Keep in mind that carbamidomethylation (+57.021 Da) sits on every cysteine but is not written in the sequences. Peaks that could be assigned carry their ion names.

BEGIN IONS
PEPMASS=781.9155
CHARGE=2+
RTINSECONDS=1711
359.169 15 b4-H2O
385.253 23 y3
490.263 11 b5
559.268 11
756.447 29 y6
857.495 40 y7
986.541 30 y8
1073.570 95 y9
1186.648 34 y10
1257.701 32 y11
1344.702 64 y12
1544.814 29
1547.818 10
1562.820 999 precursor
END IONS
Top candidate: AFSALSETGWKPLR, confident, 99%
Modifications: none
Molecular formula: C72H111N19O20
Bonds covered: 8 of 13
Protein match: Uncharacterized protein (PDIGIT_LOCUS12450, A0A9W4UQT6)
Order not shown by the fragments: A1-F2, G9-K11, P12-R14

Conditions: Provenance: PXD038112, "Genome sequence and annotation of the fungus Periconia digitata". Taxon: Periconia digitata. Experimental condition: strain: Y3 (CNCM I-4278); material: mycelium. For digestion, trypsin was used. Acquisition was done on timsTOF Pro.